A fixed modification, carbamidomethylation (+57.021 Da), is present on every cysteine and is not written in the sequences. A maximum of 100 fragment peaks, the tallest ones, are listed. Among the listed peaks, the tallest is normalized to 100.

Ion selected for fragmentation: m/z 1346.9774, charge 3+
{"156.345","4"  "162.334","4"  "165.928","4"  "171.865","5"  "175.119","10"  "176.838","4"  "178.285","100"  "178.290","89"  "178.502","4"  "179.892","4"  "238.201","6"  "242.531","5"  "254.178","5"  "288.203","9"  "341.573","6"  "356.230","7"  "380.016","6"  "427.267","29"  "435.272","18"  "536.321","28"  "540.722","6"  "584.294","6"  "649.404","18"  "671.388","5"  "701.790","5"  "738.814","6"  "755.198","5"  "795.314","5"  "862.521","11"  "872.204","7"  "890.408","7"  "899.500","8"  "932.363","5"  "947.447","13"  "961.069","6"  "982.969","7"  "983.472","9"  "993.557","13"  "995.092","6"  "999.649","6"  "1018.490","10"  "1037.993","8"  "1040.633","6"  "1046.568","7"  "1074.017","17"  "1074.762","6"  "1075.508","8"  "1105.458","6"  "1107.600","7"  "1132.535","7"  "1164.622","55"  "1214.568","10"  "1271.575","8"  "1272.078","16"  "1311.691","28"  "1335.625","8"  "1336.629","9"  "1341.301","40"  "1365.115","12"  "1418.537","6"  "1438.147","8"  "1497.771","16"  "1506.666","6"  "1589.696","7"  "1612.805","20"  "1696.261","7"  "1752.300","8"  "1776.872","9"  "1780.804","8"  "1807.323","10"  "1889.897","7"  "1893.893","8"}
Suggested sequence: KQVAPFLDFDCGEN[+0.9840]SAIAANNYDWFGNMNVLTFLR (low); KQVAPFLDFDCGENSAIAANNYDWFGNMNVLTFLR with an M+1 precursor (very low)
Observed mass: 4037.910 Da
Labelled peaks, taking the likeliest candidate:
175.119  y1
288.203  y2
356.230  b3
427.267  b4
435.272  y3
536.321  y4
649.404  y5
671.388  b6
862.521  y7
899.500  b8
947.447  b17(2+)
982.969  b18(2+)
983.472  b18(2+) 13C
993.557  y8
1018.490  b19(2+)
1037.993  y17(2+)
1046.568  b9
1075.508  b20(2+)
1107.600  y9
1132.535  b21(2+)
1164.622  y10
1271.575  b23(2+)
1272.078  b23(2+) 13C
1311.691  y11
1341.301  p-NH3(3+)
1438.147  b25(2+)
1497.771  y12
1612.805  y13
1752.300  b31(2+)
1780.804  b16
1889.897  y15
1893.893  b17

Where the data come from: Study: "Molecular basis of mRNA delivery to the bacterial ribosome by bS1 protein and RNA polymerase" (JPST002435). The analysed material came from Escherichia coli. The sample: fraction: peptide SEC fraction 6. enzyme=trypsin. Measured on Orbitrap Fusion Lumos (HCD).